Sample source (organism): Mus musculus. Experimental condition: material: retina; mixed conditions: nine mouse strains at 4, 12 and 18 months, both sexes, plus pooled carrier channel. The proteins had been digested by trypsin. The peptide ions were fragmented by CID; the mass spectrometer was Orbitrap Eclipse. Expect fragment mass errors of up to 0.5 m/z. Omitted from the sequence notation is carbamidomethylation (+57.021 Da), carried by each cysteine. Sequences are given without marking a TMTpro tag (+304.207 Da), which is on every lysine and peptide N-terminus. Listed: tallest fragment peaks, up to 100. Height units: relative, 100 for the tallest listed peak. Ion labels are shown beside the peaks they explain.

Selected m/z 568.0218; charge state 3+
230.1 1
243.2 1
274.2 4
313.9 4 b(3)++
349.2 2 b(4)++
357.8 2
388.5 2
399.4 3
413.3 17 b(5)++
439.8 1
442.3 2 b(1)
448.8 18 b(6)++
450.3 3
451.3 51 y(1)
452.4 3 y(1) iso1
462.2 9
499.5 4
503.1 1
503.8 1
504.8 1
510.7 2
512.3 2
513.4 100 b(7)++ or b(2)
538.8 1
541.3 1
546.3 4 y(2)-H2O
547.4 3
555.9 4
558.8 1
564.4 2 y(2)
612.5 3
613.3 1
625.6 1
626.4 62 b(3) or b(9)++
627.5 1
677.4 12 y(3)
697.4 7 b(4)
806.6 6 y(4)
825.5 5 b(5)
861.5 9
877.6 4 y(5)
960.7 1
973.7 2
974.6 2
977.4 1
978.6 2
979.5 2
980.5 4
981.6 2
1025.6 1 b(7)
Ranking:
- HALAQAELLK (99%)
PTMs: only the fixed ones
Formula: C65[13C]14H134N16[15N]4O20
Theoretical neutral mass: 1701.0434 Da
Explained intensity: 79%
Cleavages seen: 8 of 9
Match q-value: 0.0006
Organism: Mus musculus
Measured neutral mass: 1701.044 Da
Residues the ladder does not order: A2-L3